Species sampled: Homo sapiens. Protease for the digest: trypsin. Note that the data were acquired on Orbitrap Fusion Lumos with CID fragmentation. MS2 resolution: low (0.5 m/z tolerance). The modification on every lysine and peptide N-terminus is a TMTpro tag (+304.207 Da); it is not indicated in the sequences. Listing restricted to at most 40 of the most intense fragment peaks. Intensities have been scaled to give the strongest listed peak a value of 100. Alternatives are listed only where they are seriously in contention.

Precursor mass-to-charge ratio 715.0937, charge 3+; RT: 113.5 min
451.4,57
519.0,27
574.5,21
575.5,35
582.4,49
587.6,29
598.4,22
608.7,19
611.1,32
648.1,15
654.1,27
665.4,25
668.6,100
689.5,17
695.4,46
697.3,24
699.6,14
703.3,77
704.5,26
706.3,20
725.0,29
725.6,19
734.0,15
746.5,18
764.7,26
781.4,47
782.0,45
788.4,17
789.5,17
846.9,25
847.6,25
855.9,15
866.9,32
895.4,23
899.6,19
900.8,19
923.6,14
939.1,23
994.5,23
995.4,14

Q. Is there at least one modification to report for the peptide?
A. The answer is no.

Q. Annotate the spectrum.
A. [(451.4, "y1"), (582.4, "y2"), (695.4, "y3"), (923.6, "y5"), (994.5, "y6"), (574.5, "b3"), (899.6, "b6"), (519.0, "b7²⁺"), (575.5, "b8²⁺"), (611.1, "b9²⁺"), (668.6, "b10²⁺"), (725.0, "b11²⁺"), (781.4, "b12²⁺"), (846.9, "b13²⁺"), (995.4, "y6 isotope")]

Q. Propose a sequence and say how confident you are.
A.
1. GLVPPMHLADILMK (0.99)

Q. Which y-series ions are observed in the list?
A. y1, y2, y3, y5 and y6.

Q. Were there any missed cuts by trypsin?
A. Missed sites: 0.